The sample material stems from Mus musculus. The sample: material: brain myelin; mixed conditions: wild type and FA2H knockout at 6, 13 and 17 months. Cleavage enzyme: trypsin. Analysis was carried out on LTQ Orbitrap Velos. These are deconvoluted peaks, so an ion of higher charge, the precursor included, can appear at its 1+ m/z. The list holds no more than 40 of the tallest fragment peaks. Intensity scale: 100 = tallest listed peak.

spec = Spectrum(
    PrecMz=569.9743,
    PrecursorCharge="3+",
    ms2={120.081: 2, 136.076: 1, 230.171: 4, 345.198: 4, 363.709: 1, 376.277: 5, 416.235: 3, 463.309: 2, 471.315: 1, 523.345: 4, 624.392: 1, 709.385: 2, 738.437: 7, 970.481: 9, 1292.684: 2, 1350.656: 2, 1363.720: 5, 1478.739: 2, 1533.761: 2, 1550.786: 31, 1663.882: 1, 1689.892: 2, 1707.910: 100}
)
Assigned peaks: 376.28 (y1) | 523.35 (y2) | 624.39 (y3) | 738.44 (y4) | 1292.68 (y9) | 1363.72 (y10) | 345.20 (b1) | 416.24 (b2) | 363.71 (b5 2+) | 970.48 (b7) | 709.39 (b5-NH3) | 1707.91 (precursor) | 120.08 (immonium F) | 230.17 (cleaved tag)
Peptide: (+229.16)-DAPGREDNTFK(+229.16) - near certain, 99%
Modified residues: a TMT 6/10/11-plex tag on the N-terminus and a TMT 6/10/11-plex tag on K11
Calculated monoisotopic mass: 1706.8993 Da
Error: +1.0 ppm
Matched intensity: 77%
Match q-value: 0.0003
From protein: Myelin basic protein (Mbp, P04370)
Protein positions: 98-108
Measured neutral mass: 1706.901 Da